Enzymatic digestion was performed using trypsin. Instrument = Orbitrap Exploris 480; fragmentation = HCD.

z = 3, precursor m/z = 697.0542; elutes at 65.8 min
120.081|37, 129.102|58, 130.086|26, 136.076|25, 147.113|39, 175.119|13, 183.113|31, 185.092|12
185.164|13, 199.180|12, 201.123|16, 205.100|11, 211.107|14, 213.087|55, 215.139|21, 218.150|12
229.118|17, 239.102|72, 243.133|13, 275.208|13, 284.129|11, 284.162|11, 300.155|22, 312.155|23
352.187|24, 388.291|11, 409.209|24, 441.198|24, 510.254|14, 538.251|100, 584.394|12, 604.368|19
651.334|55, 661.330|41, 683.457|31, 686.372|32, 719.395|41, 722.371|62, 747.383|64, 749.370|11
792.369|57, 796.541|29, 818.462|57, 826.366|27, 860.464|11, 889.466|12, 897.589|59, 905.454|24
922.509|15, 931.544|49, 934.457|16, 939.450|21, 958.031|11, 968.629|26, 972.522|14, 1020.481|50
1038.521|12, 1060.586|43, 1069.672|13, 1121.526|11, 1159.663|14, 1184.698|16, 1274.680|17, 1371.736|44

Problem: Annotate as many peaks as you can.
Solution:
120.081  immonium F
129.102  y1-18
130.086  y1-17
147.113  y1
201.123  y2-17
218.150  y2
584.394  y5
661.330  b5
683.457  y6
792.369  b6
796.541  y7
897.589  y8
905.454  b7
968.629  y9
1020.481  b8
1069.672  y10
1121.526  b9
1184.698  y11

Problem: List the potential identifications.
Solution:
1. DRLFEMLDTATLVRPIAK 0.99

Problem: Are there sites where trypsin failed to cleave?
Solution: 1, on the C-terminal side of R2.

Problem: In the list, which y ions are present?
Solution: y1, y2, y5, y6, y7, y8, y9, y10 and y11.